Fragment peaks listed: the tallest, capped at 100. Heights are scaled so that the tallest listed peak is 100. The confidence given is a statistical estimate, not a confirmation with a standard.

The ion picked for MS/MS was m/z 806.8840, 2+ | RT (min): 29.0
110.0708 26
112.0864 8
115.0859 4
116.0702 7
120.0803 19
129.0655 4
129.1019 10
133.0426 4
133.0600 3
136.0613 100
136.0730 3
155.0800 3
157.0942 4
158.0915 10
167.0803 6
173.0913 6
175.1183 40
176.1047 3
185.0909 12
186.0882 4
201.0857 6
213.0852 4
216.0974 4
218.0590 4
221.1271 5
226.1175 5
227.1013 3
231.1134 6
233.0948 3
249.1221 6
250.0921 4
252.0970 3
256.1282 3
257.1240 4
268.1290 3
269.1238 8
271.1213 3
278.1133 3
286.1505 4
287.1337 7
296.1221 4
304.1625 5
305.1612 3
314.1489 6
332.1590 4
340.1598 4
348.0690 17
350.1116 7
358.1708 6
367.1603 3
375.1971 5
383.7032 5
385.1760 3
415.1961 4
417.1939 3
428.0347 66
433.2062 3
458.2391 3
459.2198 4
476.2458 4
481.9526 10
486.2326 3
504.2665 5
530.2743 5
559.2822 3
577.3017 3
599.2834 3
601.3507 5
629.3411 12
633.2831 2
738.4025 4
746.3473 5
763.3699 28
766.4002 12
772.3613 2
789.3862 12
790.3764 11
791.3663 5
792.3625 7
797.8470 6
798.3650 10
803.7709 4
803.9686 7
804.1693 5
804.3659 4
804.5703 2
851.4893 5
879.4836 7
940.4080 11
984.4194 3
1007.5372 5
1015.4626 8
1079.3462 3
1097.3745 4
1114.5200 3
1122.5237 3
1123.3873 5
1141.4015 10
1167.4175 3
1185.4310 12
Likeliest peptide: MREIVHIQAGQC[+57.0215]GN
Confidence: tentative
Other possibilities: MREIVHLQAGQC[+57.0215]GN (tentative)
Measured neutral mass: 1611.753 Da
Fragment annotation for the first candidate:
* 110.0708 = immonium H
* 112.0864 = immonium R-NH3
* 133.0426 = immonium C(cam)
* 133.0600 = y1
* 271.1213 = b2-NH3
* 350.1116 = y3
* 417.1939 = b3
* 530.2743 = b4
* 601.3507 = a5
* 629.3411 = b5
* 738.4025 = a6
* 766.4002 = b6
* 798.3650 = prec-NH3++
* 851.4893 = a7
* 879.4836 = b7
* 984.4194 = y9
* 1007.5372 = b8

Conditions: The material is from Homo sapiens. Conditions of this sample: strain: Expi293F; material: purified recombinant PBAF complex bound to acetylated nucleosome; treatment: DSS cross-linking with ADP-BeF3. Digestion was done with trypsin. Instrument and fragmentation method: Q Exactive, HCD.